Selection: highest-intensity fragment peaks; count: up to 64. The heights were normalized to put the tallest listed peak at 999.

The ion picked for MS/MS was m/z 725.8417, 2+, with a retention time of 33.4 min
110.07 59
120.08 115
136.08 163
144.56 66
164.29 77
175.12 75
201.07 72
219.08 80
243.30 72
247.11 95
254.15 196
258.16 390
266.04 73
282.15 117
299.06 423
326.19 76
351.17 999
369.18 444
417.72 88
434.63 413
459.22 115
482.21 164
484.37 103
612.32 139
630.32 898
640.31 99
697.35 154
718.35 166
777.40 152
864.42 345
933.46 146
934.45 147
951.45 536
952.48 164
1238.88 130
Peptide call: (pyro)-QAVSMSSFPQETR
Match probability: 0.99
Modifications: cyclisation to pyroglutamate on the N-terminus; Molecular formula: C61H95N17O22S; Calculated monoisotopic mass: 1449.6558 Da; Matched intensity: 66%; Bond coverage: 7 of 12; Protein match: piRNA biogenesis protein EXD1 (EXD1, Q8NHP7); Precursor neutral mass: 1449.669 Da; Order not shown by the fragments: Q1-V3, P9-T12
Fragment ions: 120.08: imm F | 175.12: y1+ | 201.07: internal SM-H2O | 219.08: internal SM | 254.15: a3+ | 258.16: y2-H2O+ | 282.15: b3+ | 351.17: b4-H2O+ | 369.18: b4+ | 482.21: b5-H2O+ | 612.32: y5-H2O+ | 630.32: y5+ | 777.40: y6+ | 864.42: y7+ | 933.46: y8-H2O+ | 934.45: y8-H2O+ 13C | 951.45: y8+

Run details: Material from Homo sapiens was analysed. Peptides were produced with trypsin as the protease. Fragmentation was done with HCD.